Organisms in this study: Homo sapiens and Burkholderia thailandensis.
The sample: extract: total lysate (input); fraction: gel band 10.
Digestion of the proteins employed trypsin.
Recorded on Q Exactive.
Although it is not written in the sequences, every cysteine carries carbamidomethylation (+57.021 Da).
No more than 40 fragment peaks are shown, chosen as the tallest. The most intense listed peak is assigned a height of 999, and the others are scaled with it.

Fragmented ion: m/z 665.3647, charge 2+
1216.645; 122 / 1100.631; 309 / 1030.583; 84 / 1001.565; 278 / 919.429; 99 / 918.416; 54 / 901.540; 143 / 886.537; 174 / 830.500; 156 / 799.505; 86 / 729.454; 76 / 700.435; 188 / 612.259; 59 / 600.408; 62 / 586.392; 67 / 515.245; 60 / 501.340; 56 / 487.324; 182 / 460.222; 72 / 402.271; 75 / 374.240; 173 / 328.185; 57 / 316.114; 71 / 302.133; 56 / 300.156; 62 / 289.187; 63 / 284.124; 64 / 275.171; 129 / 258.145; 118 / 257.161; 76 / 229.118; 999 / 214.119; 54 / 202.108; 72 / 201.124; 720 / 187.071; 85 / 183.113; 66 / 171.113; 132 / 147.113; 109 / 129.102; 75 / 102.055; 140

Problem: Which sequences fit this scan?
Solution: IGEEATEVVLAAK
Assignment confidence: near certain, 99%
Next best: -

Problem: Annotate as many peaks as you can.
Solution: 147.11 y1, 289.19 y3, 402.27 y4, 501.34 y5, 600.41 y6, 729.45 y7, 830.50 y8, 901.54 y9, 1030.58 y10, 1216.65 y12, 171.11 b2, 300.16 b3, 129.10 y1-H2O, 201.12 y2-NH3, 284.12 internal EAT-H2O, 302.13 internal EAT, 316.11 internal GEE, 328.19 internal EVV, 102.06 Imm-E

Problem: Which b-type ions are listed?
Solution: b2 and b3.

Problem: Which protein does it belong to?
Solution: Phosphoribosyl-ATP pyrophosphatase (hisE, Q2SUB0, Burkholderia thailandensis), residues 45 to 57.

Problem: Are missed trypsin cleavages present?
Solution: Missed sites: 0.